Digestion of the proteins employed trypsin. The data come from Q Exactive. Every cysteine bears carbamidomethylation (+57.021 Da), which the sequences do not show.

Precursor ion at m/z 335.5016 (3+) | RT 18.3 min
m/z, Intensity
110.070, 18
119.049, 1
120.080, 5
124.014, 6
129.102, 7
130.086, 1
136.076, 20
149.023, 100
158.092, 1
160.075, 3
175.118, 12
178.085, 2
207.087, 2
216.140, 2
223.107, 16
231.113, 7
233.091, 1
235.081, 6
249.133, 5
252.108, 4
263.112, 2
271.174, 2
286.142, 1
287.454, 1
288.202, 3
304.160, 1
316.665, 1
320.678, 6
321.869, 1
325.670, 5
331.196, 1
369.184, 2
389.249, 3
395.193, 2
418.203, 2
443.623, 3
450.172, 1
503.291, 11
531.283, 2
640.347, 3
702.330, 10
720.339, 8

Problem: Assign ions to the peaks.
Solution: 110.07 is H immonium, 136.08 is Y immonium, 158.09 is y1-NH3+, 175.12 is y1+, 223.11 is a2+, 233.09 is b2-H2O+, 271.17 is y2-NH3+, 288.20 is y2+, 320.68 is y5++, 369.18 is y6-NH3++, 389.25 is y3+, 503.29 is y4+, 640.35 is y5+

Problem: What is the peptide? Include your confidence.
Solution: SYNHNTLR
Certainty: 99%

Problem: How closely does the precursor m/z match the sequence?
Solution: The calculated value is m/z 335.5018, and the resulting error is -0.6 ppm.

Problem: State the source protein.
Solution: HTH OST-type domain-containing protein (HMPREF9195_00190, A0AA87NU28, Treponema medium), residues 210 to 217.

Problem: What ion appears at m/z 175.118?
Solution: At m/z 175.118 the ion is y1+, which denotes the last residue (R), charge 1+.

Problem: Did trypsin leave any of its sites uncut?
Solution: No, none.